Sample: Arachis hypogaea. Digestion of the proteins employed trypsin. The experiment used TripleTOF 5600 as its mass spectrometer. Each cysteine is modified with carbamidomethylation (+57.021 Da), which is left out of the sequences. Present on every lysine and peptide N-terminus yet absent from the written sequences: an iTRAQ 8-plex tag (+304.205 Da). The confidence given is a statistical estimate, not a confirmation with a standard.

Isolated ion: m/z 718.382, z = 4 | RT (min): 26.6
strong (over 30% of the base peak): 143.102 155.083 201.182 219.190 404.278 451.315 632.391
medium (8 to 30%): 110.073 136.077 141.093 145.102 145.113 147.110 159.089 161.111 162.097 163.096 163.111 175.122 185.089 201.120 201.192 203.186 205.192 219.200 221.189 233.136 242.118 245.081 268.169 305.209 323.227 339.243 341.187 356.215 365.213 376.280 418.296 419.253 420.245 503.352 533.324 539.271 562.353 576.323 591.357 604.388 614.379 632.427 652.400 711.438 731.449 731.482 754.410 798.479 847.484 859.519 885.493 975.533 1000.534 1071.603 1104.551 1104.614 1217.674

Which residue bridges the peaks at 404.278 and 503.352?
Spacing 99.074 -> valine (V), residue mass 99.068.

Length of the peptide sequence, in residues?
21 amino acid residues.

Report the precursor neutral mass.
Take the m/z, subtract 1.00728, multiply what remains by 4, and you get 2869.499 Da.

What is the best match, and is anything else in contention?
VVEVN(+0.98)EELNSSPGLVNSSPYK (85%); else VVEVNEELNSSPGLVN(+0.98)SSPYK (10%)

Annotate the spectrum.
immonium Y (136.08), intact tag (305.21), y3 2+ (356.22), a1 (376.28), b1 (404.28), y1 (451.32), b2 (503.35), a3 (604.39), y2 (614.38), b3 (632.39), y3 (711.44), b4 (731.45), y4 (798.48), y5 (885.49), b6 (975.53), b7 (1104.55), b8 (1217.67)